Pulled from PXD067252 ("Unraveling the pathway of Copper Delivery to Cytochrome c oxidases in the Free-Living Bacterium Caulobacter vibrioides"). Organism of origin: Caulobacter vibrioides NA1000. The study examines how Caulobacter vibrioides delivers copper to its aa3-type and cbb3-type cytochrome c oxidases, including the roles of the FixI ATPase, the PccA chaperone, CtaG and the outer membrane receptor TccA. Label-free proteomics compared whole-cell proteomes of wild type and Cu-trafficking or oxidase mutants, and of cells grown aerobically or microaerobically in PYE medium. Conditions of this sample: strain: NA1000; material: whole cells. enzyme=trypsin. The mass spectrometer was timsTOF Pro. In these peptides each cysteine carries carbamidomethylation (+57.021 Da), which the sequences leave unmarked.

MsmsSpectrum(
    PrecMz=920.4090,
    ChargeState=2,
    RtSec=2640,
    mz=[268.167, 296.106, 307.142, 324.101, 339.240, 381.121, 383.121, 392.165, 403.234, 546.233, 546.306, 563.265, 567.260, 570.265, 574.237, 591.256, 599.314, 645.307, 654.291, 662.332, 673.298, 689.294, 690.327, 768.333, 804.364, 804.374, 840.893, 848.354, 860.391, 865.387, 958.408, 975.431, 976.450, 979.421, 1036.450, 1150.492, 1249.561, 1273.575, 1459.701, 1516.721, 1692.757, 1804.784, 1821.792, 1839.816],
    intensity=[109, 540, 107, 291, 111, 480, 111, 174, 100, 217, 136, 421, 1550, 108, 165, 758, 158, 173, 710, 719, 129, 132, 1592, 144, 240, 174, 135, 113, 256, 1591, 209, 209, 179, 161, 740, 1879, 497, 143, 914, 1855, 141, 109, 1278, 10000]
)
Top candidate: CYGPLVNGNPNSPYCK
Certainty: 99%
Could also be: -
PTMs: only the fixed ones
Calculated monoisotopic mass: 1838.8080 Da
Precursor error: -2.5 ppm
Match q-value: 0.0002
Protein: TonB-dependent receptor (CCNA_02910, A0A0H3CBS1)
Protein's organism: Caulobacter vibrioides
Measured neutral mass: 1838.803 Da
Specificity: one end was not made by the enzyme
Residues the ladder does not order: C1-Y2, P4-L5, P13-Y14, C15-K16
Fragment assignments:
ion	m/z
internal GPL	268.167
a(2)	296.106
y(2)	307.142
b(2)	324.101
b(3)	381.121
a(5)	563.265
y(4)	567.260
b(5)	591.256
y(5)	654.291
a(6)	662.332
b(6)	690.327
y(6)	768.333
b(7)	804.374
y(7)-NH3	848.354
y(7)	865.387
b(9)-NH3	958.408
b(9)	975.431
y(8)	979.421
y(9)	1036.450
y(10)	1150.492
y(11)	1249.561
y(13)	1459.701
y(14)	1516.721
parent	1839.816